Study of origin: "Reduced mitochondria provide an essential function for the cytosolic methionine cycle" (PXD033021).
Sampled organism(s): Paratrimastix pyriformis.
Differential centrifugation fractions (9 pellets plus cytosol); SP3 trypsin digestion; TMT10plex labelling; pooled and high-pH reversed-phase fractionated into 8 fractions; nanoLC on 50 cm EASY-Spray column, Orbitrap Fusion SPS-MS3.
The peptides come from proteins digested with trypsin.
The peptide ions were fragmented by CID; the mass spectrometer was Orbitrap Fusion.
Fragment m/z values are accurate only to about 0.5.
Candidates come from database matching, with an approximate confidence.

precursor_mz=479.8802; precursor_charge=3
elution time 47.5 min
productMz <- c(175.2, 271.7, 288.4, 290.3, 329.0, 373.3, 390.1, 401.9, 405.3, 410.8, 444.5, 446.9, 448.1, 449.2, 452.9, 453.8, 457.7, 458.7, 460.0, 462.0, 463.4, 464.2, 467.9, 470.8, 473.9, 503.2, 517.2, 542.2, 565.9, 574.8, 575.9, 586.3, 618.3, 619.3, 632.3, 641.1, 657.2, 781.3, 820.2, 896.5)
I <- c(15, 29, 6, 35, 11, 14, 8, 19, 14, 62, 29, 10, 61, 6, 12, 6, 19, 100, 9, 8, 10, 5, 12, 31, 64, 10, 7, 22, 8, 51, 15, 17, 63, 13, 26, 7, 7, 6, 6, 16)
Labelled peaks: 175.2 = y1, 290.3 = y2, 405.3 = y3, 542.2 = y4, 271.7 = y4++, 657.2 = y5, 329.0 = y5++, 820.2 = y6, 410.8 = y6++, 390.1 = b1, 503.2 = b2, 618.3 = b3, 781.3 = b4, 896.5 = b5, 517.2 = b6++, 574.8 = b7++, 632.3 = b8++, 401.9 = y6-H2O++, 565.9 = b7-H2O++, 473.9 = prec-H2O+++, 619.3 = b3 isotope
Rank 1: (+229.16)-C(+57.02)LDYDHN(+0.98)DR
Confidence in the match: 99%
PTMs: a TMT 6/10/11-plex tag on the N-terminus, carbamidomethylation on C1 and deamidation on N7 | Molecular formula: C56[13C]4H89N16[15N]O22S | Intensity explained: 57% | From protein: PSI domain-containing protein (PAPYR_1971, A0ABQ8USA2) | Protein positions: 146-154 | Residues the ladder does not order: none